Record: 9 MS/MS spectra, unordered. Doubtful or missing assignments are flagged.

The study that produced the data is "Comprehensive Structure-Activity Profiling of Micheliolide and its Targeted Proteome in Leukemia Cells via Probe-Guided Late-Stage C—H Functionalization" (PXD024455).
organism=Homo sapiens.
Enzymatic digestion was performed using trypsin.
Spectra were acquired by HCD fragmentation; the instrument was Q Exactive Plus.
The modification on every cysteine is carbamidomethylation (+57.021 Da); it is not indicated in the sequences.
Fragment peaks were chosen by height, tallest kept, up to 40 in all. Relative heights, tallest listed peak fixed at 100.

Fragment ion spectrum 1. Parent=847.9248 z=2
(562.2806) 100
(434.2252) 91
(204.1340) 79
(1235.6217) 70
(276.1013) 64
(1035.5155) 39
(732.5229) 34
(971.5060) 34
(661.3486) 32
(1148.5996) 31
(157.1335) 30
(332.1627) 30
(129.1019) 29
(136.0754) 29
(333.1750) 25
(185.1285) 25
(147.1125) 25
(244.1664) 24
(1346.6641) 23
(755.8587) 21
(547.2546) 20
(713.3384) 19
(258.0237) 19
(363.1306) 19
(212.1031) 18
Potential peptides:
#1 ALM[+15.9949]QSLNM[+15.9949]LVQTEGK: confident
Chemical formula: C70H123N19O25S2
Peak assignments:
(562.2806) 100 y5
(434.2252) 91 y4
(204.1340) 79 y2
(1235.6217) 70 y11
(276.1013) 64 internal M[+15.9949]Q
(1035.5155) 39 y9
(732.5229) 34 n/a
(971.5060) 34 n/a
(661.3486) 32 y6
(1148.5996) 31 y10
(157.1335) 30 a2
(332.1627) 30 b3
(129.1019) 29 y1-18
(136.0754) 29 n/a
(333.1750) 25 y3
(185.1285) 25 b2
(147.1125) 25 y1
(244.1664) 24 n/a
(1346.6641) 23 y12-17
(755.8587) 21 y13^2
(547.2546) 20 b5
(713.3384) 19 n/a
(258.0237) 19 n/a
(363.1306) 19 internal M[+15.9949]QS
(212.1031) 18 n/a

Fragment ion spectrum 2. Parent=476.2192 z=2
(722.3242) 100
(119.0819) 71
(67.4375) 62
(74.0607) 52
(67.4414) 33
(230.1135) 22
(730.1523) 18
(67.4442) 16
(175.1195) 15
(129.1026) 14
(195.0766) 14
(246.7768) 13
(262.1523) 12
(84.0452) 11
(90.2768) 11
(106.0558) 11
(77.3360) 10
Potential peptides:
#1 TQSTCQAR: likely
Peak assignments:
(722.3242) 100 y6
(119.0819) 71 n/a
(67.4375) 62 n/a
(74.0607) 52 a1
(67.4414) 33 n/a
(230.1135) 22 b2
(730.1523) 18 n/a
(67.4442) 16 n/a
(175.1195) 15 y1
(129.1026) 14 n/a
(195.0766) 14 n/a
(246.7768) 13 n/a
(262.1523) 12 n/a
(84.0452) 11 Imm-Q-17
(90.2768) 11 n/a
(106.0558) 11 n/a
(77.3360) 10 n/a

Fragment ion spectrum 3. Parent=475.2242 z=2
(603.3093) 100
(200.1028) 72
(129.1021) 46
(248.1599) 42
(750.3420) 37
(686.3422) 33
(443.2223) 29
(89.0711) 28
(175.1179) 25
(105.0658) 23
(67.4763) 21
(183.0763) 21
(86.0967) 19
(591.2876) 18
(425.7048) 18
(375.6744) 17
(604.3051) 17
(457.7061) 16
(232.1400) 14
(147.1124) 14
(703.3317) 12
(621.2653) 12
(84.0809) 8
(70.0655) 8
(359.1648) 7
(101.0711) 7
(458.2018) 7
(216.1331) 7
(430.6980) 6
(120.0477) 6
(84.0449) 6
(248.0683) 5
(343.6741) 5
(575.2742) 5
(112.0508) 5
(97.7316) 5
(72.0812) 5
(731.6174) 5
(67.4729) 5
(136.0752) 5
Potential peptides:
#1 AQM[+15.9949]PTTER: probable
Chemical formula: C37H64N12O15S
Peak assignments:
(603.3093) 100 y5
(200.1028) 72 b2
(129.1021) 46 n/a
(248.1599) 42 n/a
(750.3420) 37 y6
(686.3422) 33 y6-64
(443.2223) 29 precursor-64^2
(89.0711) 28 n/a
(175.1179) 25 y1
(105.0658) 23 n/a
(67.4763) 21 n/a
(183.0763) 21 b2-17
(86.0967) 19 n/a
(591.2876) 18 n/a
(425.7048) 18 n/a
(375.6744) 17 y6^2
(604.3051) 17 n/a
(457.7061) 16 n/a
(232.1400) 14 n/a
(147.1124) 14 n/a
(703.3317) 12 n/a
(621.2653) 12 n/a
(84.0809) 8 n/a
(70.0655) 8 Imm-P
(359.1648) 7 n/a
(101.0711) 7 Imm-Q
(458.2018) 7 n/a
(216.1331) 7 n/a
(430.6980) 6 y7-18^2
(120.0477) 6 n/a
(84.0449) 6 Imm-E-18
(248.0683) 5 n/a
(343.6741) 5 y6-64^2
(575.2742) 5 n/a
(112.0508) 5 n/a
(97.7316) 5 n/a
(72.0812) 5 n/a
(731.6174) 5 n/a
(67.4729) 5 n/a
(136.0752) 5 n/a

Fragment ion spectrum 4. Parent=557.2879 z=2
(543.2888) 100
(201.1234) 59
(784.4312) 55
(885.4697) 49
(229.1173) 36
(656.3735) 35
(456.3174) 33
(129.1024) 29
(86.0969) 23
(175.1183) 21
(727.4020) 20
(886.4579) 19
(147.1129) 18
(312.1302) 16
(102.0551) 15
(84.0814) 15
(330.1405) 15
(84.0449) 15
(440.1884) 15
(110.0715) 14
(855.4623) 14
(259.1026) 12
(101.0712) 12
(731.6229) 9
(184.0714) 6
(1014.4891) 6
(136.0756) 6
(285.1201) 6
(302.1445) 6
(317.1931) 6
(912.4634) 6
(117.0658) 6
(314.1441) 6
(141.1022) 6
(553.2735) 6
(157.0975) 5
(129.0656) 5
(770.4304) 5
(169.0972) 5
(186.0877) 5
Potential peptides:
#1 GSGGAGALPEAAR: confident
Chemical formula: C45H76N16O17
Peak assignments:
(543.2888) 100 y5
(201.1234) 59 n/a
(784.4312) 55 y8
(885.4697) 49 n/a
(229.1173) 36 n/a
(656.3735) 35 y6
(456.3174) 33 n/a
(129.1024) 29 n/a
(86.0969) 23 Imm-L/I
(175.1183) 21 y1
(727.4020) 20 y7
(886.4579) 19 n/a
(147.1129) 18 n/a
(312.1302) 16 b5-18
(102.0551) 15 Imm-E
(84.0814) 15 n/a
(330.1405) 15 b5
(84.0449) 15 Imm-E-18
(440.1884) 15 b7-18
(110.0715) 14 n/a
(855.4623) 14 y9
(259.1026) 12 b4
(101.0712) 12 internal GA-28
(731.6229) 9 n/a
(184.0714) 6 b3-18
(1014.4891) 6 n/a
(136.0756) 6 n/a
(285.1201) 6 n/a
(302.1445) 6 a5
(317.1931) 6 y3
(912.4634) 6 n/a
(117.0658) 6 a2
(314.1441) 6 n/a
(141.1022) 6 n/a
(553.2735) 6 b8-18
(157.0975) 5 n/a
(129.0656) 5 internal GA
(770.4304) 5 n/a
(169.0972) 5 n/a
(186.0877) 5 internal GGA

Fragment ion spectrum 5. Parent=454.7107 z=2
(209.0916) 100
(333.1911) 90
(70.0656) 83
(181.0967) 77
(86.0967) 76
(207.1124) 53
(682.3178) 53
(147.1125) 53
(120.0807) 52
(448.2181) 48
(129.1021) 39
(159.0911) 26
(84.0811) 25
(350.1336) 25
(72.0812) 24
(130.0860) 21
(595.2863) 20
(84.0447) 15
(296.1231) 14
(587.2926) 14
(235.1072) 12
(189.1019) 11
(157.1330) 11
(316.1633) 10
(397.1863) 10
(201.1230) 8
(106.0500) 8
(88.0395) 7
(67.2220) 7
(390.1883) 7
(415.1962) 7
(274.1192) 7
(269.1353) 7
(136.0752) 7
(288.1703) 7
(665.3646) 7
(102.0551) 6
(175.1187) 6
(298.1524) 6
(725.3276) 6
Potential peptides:
#1 EPSFDWK: confident
Chemical formula: C43H57N9O13
Peak assignments:
(209.0916) 100 b2-18
(333.1911) 90 y2
(70.0656) 83 Imm-P
(181.0967) 77 n/a
(86.0967) 76 n/a
(207.1124) 53 internal SF-28
(682.3178) 53 y5
(147.1125) 53 y1
(120.0807) 52 Imm-F
(448.2181) 48 y3
(129.1021) 39 y1-18
(159.0911) 26 Imm-W
(84.0811) 25 Imm-K-17
(350.1336) 25 internal SFD
(72.0812) 24 n/a
(130.0860) 21 y1-17
(595.2863) 20 y4
(84.0447) 15 Imm-E-18
(296.1231) 14 b3-18
(587.2926) 14 n/a
(235.1072) 12 internal SF
(189.1019) 11 n/a
(157.1330) 11 n/a
(316.1633) 10 y2-17
(397.1863) 10 n/a
(201.1230) 8 n/a
(106.0500) 8 n/a
(88.0395) 7 Imm-D
(67.2220) 7 n/a
(390.1883) 7 y6^2
(415.1962) 7 n/a
(274.1192) 7 n/a
(269.1353) 7 n/a
(136.0752) 7 n/a
(288.1703) 7 n/a
(665.3646) 7 n/a
(102.0551) 6 a1
(175.1187) 6 n/a
(298.1524) 6 n/a
(725.3276) 6 n/a

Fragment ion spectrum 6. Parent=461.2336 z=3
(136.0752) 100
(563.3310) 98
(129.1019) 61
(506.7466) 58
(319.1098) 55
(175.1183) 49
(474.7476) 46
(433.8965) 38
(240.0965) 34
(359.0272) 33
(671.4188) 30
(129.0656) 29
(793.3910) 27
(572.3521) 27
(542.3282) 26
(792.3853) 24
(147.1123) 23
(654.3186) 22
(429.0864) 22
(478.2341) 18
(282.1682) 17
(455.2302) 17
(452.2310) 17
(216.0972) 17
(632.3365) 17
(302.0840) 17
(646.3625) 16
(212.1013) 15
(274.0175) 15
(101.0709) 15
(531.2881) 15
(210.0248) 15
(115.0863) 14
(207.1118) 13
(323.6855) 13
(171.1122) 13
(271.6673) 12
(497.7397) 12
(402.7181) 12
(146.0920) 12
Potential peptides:
#1 QQIGSSAM[+15.9949]PYKR: probable
Chemical formula: C58H96N18O19S
Peak assignments:
(136.0752) 100 Imm-Y
(563.3310) 98 y4
(129.1019) 61 n/a
(506.7466) 58 y9^2
(319.1098) 55 n/a
(175.1183) 49 y1
(474.7476) 46 y9-64^2
(433.8965) 38 n/a
(240.0965) 34 b2-17
(359.0272) 33 n/a
(671.4188) 30 n/a
(129.0656) 29 n/a
(793.3910) 27 n/a
(572.3521) 27 n/a
(542.3282) 26 n/a
(792.3853) 24 n/a
(147.1123) 23 n/a
(654.3186) 22 b7-18
(429.0864) 22 n/a
(478.2341) 18 y8^2
(282.1682) 17 y4^2
(455.2302) 17 precursor-18^3
(452.2310) 17 n/a
(216.0972) 17 n/a
(632.3365) 17 n/a
(302.0840) 17 n/a
(646.3625) 16 y5-64
(212.1013) 15 n/a
(274.0175) 15 n/a
(101.0709) 15 a1
(531.2881) 15 n/a
(210.0248) 15 n/a
(115.0863) 14 n/a
(207.1118) 13 n/a
(323.6855) 13 n/a
(171.1122) 13 n/a
(271.6673) 12 n/a
(497.7397) 12 y9-18^2
(402.7181) 12 n/a
(146.0920) 12 n/a

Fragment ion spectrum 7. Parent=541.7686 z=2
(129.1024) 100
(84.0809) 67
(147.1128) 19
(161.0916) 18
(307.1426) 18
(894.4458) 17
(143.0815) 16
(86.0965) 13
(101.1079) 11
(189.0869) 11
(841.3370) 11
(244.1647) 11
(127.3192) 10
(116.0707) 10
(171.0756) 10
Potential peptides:
#1 KLQGGYECK: probable
Chemical formula: C46H75N13O15S
Peak assignments:
(129.1024) 100 y1-18
(84.0809) 67 Imm-K-17
(147.1128) 19 y1
(161.0916) 18 n/a
(307.1426) 18 y2
(894.4458) 17 n/a
(143.0815) 16 n/a
(86.0965) 13 Imm-L/I
(101.1079) 11 a1
(189.0869) 11 n/a
(841.3370) 11 y7
(244.1647) 11 n/a
(127.3192) 10 n/a
(116.0707) 10 n/a
(171.0756) 10 n/a

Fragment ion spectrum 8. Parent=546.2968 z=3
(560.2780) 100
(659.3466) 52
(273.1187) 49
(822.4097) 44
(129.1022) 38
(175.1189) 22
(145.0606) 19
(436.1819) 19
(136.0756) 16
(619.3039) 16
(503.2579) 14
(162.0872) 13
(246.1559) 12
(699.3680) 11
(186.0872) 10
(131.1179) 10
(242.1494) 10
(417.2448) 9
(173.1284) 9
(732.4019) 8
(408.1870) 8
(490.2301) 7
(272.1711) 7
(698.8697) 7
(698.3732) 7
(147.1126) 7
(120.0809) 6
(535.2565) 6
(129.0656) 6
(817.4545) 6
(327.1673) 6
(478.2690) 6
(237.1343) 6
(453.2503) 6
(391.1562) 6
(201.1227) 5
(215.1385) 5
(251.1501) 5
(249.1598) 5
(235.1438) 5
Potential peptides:
#1 LQIRHEQISDLER: probable
Chemical formula: C69H117N23O23
Peak assignments:
(560.2780) 100 n/a
(659.3466) 52 n/a
(273.1187) 49 n/a
(822.4097) 44 n/a
(129.1022) 38 n/a
(175.1189) 22 y1
(145.0606) 19 n/a
(436.1819) 19 n/a
(136.0756) 16 n/a
(619.3039) 16 y5
(503.2579) 14 n/a
(162.0872) 13 n/a
(246.1559) 12 n/a
(699.3680) 11 y11^2 13C2
(186.0872) 10 n/a
(131.1179) 10 n/a
(242.1494) 10 b2
(417.2448) 9 y3
(173.1284) 9 n/a
(732.4019) 8 n/a
(408.1870) 8 n/a
(490.2301) 7 n/a
(272.1711) 7 n/a
(698.8697) 7 y11^2 13C
(698.3732) 7 y11^2
(147.1126) 7 n/a
(120.0809) 6 n/a
(535.2565) 6 n/a
(129.0656) 6 n/a
(817.4545) 6 n/a
(327.1673) 6 n/a
(478.2690) 6 n/a
(237.1343) 6 n/a
(453.2503) 6 b7^2
(391.1562) 6 n/a
(201.1227) 5 n/a
(215.1385) 5 n/a
(251.1501) 5 n/a
(249.1598) 5 n/a
(235.1438) 5 n/a

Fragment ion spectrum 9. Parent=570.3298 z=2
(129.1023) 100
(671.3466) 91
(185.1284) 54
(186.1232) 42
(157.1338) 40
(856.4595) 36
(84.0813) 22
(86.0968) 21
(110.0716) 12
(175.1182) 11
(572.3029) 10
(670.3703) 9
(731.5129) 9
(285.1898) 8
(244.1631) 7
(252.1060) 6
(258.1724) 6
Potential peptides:
#1 ALVGKPAEQAR: probable
Chemical formula: C49H86N16O15
Peak assignments:
(129.1023) 100 n/a
(671.3466) 91 y6
(185.1284) 54 b2
(186.1232) 42 internal GK
(157.1338) 40 a2
(856.4595) 36 y8
(84.0813) 22 Imm-K-17
(86.0968) 21 Imm-L/I
(110.0716) 12 n/a
(175.1182) 11 y1
(572.3029) 10 n/a
(670.3703) 9 n/a
(731.5129) 9 n/a
(285.1898) 8 internal VGK
(244.1631) 7 n/a
(252.1060) 6 n/a
(258.1724) 6 n/a